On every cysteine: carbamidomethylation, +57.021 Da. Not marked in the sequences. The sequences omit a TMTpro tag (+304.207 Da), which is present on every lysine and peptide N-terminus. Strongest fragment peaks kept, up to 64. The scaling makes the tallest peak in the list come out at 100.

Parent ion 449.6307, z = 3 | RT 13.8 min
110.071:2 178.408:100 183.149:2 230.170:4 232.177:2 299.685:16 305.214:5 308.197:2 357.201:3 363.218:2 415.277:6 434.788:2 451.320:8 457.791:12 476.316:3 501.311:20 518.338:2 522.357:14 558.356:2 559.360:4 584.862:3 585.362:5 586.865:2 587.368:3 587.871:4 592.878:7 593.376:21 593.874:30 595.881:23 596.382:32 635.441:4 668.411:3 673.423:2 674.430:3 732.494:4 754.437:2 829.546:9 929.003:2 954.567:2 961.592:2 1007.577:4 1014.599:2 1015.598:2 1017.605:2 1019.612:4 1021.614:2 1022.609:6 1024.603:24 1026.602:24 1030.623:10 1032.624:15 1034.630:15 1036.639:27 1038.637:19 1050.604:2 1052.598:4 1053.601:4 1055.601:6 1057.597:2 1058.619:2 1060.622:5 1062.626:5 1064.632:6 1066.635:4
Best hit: GRPPLAK
Confidence in the match: 99%
Formula: C49[13C]14H109N13[15N]4O14
Explained intensity: 16%
Cleavages seen: 5 of 6
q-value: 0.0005
Protein: Protein FAM171B (FAM171B, Q6P995)
Protein positions: 800-806
Taxon: Homo sapiens
Fragment matches:
110.071 2 unassigned
178.408 100 unassigned
183.149 2 unassigned
230.170 4 unassigned
232.177 2 unassigned
299.685 16 b3-NH3^2
305.214 5 cleaved tag
308.197 2 b3^2
357.201 3 unassigned
363.218 2 unassigned
415.277 6 y5^2
434.788 2 unassigned
451.320 8 y1
457.791 12 unassigned
476.316 3 unassigned
501.311 20 b2-NH3
518.338 2 b2
522.357 14 y2
558.356 2 unassigned
559.360 4 unassigned
584.862 3 unassigned
585.362 5 unassigned
586.865 2 unassigned
587.368 3 unassigned
587.871 4 unassigned
592.878 7 unassigned
593.376 21 unassigned
593.874 30 unassigned
595.881 23 unassigned
596.382 32 unassigned
635.441 4 y3
668.411 3 unassigned
673.423 2 unassigned
674.430 3 unassigned
732.494 4 y4
754.437 2 unassigned
829.546 9 y5
929.003 2 unassigned
954.567 2 unassigned
961.592 2 unassigned
1007.577 4 unassigned
1014.599 2 unassigned
1015.598 2 unassigned
1017.605 2 unassigned
1019.612 4 unassigned
1021.614 2 unassigned
1022.609 6 unassigned
1024.603 24 unassigned
1026.602 24 unassigned
1030.623 10 unassigned
1032.624 15 unassigned
1034.630 15 unassigned
1036.639 27 unassigned
1038.637 19 unassigned
1050.604 2 unassigned
1052.598 4 unassigned
1053.601 4 unassigned
1055.601 6 unassigned
1057.597 2 unassigned
1058.619 2 unassigned
1060.622 5 unassigned
1062.626 5 unassigned
1064.632 6 unassigned
1066.635 4 unassigned

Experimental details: The biological source of the sample is Homo sapiens. Recorded for this sample: strain: HCT116; material: cell lysate; extract: soluble fraction after 48-58 °C heat gradient; multiplexed treatments: water control, O-acetyl-ADP-ribose, ADP-ribose, nicotinamide, NAD, AMP (1 mM each). Cleavage enzyme: trypsin. Peptides were fragmented with HCD and the spectra were recorded on Orbitrap Fusion Lumos.